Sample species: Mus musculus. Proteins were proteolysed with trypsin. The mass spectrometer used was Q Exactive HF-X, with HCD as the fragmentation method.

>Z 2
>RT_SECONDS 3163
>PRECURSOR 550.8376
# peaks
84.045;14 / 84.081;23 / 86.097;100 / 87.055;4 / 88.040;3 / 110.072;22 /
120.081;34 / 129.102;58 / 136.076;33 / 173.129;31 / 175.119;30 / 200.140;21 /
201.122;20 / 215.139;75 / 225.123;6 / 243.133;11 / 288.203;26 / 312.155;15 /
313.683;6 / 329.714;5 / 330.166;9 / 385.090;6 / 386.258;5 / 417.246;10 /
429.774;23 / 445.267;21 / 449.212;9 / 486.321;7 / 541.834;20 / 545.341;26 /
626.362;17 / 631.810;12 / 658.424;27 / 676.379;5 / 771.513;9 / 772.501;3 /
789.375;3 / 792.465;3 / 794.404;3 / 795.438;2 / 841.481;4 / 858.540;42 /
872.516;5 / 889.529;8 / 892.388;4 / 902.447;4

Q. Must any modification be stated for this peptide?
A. None to report.

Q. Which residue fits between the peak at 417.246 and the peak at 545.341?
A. They sit 128.095 apart, and that matches lysine (K) (residue mass 128.095).

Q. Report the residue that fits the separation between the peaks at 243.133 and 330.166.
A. Spacing 87.033 -> serine (S), residue mass 87.032.

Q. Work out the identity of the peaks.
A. 175.12 -> y1 +R, 288.20 -> y2 +L, 417.25 -> y3 +E, 545.34 -> y4 +K, 658.42 -> y5 +L, 329.71 -> y5(2+), 771.51 -> y6 +L, 386.26 -> y6(2+), 858.54 -> y7 +S, 429.77 -> y7(2+), 486.32 -> y8(2+) +I, 243.13 -> b2 +EI, 330.17 -> b3 +S, 225.12 -> b2-18, 312.16 -> b3-18, 215.14 -> a2, 541.83 -> p-18(2+), 173.13 -> internal-IS-28, 201.12 -> internal-IS, 84.05 -> imm E-18, 84.08 -> imm K-17, 86.10 -> imm L/I

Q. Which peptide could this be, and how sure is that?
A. EISLLKELR
Match confidence: very high

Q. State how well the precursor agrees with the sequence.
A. The theoretical m/z is 550.8373, which gives an error of +0.5 ppm.

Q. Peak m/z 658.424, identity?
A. At m/z 658.424 the ion is y5, which denotes the last 5 residues (LKELR), charge 1+.